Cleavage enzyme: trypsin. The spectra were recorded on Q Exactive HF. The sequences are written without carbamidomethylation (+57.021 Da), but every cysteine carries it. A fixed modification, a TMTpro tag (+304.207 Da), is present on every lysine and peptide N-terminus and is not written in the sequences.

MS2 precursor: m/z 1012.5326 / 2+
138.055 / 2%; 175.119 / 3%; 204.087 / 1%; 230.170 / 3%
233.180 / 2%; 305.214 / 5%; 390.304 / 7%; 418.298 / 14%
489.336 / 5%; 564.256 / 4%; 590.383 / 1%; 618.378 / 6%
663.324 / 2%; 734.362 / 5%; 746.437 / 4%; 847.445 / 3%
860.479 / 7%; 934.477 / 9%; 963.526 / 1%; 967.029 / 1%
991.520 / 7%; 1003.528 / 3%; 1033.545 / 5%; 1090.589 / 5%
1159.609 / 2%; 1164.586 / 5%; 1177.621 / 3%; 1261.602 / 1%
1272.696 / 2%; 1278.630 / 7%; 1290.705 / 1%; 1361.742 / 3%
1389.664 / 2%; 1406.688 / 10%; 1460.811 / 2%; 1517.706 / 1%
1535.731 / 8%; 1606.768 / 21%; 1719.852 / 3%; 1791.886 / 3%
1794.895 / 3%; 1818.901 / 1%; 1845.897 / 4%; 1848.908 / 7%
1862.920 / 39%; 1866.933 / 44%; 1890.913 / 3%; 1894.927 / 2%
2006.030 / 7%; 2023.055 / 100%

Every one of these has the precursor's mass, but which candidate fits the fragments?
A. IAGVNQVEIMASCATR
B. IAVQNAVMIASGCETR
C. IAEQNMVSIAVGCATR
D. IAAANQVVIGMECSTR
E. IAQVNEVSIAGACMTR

Pick C, IAEQNMVSIAVGCATR. A count of matched b and y ions gives 5 for A, 5 for B, 23 for C, 5 for D and 5 for E.

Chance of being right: 99%
Ions assigned: 175.119 (y1); 305.214 (cleaved tag); 390.304 (a1); 418.298 (b1); 489.336 (b2); 564.256 (y5); 590.383 (a3); 618.378 (b3); 663.324 (y6); 734.362 (y7); 746.437 (b4); 847.445 (y8); 860.479 (b5); 934.477 (y9); 963.526 (a6); 991.520 (b6); 1003.528 (precursor-H2O++); 1033.545 (y10); 1090.589 (b7); 1159.609 (b8-H2O); 1164.586 (y11); 1177.621 (b8); 1261.602 (y12-NH3); 1272.696 (b9-H2O); 1278.630 (y12); 1290.705 (b9); 1361.742 (b10); 1389.664 (y13-NH3); 1406.688 (y13); 1460.811 (b11); 1535.731 (y14); 1606.768 (y15)